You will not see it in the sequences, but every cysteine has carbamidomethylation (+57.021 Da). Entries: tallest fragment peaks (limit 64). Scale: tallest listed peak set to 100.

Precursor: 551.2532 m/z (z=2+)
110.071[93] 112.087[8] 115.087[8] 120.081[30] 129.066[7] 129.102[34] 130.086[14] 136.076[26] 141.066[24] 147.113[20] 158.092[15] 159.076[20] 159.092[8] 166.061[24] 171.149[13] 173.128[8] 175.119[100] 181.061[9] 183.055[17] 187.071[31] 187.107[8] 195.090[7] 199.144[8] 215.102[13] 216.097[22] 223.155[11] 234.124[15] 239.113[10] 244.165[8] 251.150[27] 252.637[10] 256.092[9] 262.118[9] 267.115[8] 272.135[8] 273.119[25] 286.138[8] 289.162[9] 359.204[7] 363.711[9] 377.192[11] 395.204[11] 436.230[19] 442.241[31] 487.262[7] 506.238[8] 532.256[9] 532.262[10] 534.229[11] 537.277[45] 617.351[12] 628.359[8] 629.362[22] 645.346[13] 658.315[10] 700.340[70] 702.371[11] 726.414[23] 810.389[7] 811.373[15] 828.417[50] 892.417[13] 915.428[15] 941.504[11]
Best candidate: ADSQYTFNR [confident, 99%]
Modifications: none
Molecular formula: C47H68N14O17
Calculated monoisotopic mass: 1100.4887 Da
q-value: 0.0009
Stretches of unproven order: A1-D2, S3-Q4
Ion assignments: 112.087 imm R-17, 120.081 imm F, 136.076 imm Y, 158.092 y1-17, 159.076 a2, 175.119 y1, 187.071 b2, 256.092 b3-18, 272.135 y2-17, 289.162 y2, 436.230 y3, 537.277 y4, 700.340 y5, 810.389 y6-18, 811.373 y6-17, 915.428 y7

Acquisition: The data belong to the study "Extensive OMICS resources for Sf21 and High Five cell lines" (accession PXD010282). Organisms in this study: Spodoptera frugiperda and Trichoplusia ni. Sample details: strain: Sf21; material: cells; extract: tryptic peptides, high pH reversed-phase prefractionated; method: MaxQuant Andromeda peak list, HCD FTMS. Protein cleavage by trypsin. Charge deconvolution was applied to those fragments whose charge was readable.